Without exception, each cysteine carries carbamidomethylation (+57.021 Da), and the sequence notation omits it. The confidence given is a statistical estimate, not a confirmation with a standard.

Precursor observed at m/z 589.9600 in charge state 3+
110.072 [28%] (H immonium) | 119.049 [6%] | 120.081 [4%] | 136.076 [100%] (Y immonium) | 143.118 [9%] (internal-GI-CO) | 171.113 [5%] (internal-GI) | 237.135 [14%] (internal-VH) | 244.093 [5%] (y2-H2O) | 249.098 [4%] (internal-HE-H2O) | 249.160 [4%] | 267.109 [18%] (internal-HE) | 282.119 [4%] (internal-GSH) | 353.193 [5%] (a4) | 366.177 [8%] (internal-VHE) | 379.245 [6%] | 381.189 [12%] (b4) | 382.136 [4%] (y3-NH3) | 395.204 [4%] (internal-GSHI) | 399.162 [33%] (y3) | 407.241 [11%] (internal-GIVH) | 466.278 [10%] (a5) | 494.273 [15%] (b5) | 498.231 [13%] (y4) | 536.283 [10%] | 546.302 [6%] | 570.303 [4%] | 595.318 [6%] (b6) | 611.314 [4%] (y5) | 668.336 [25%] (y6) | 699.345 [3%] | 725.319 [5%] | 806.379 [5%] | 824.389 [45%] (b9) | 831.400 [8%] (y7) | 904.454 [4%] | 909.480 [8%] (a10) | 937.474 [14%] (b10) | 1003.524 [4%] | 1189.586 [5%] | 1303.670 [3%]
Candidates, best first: {"VGSHITGGDLYGIVHEN": "99%"}
Chemical formula: C77H118N22O26
Theoretical neutral mass: 1766.8588 Da
Share of listed intensity explained: 86%
Cleavages seen: 9 of 16
Observed mass: 1766.858 Da

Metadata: The study covers Spodoptera frugiperda and Trichoplusia ni. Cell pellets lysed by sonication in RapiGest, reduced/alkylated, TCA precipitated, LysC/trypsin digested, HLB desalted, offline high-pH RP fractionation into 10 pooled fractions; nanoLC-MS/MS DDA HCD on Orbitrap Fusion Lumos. Conditions of this sample: strain: Sf21; material: cells; extract: tryptic peptides, high pH reversed-phase prefractionated; method: MaxQuant Andromeda peak list, HCD FTMS. Cleavage enzyme: trypsin. Where isotope peaks gave a fragment's charge, it was converted to its singly charged m/z.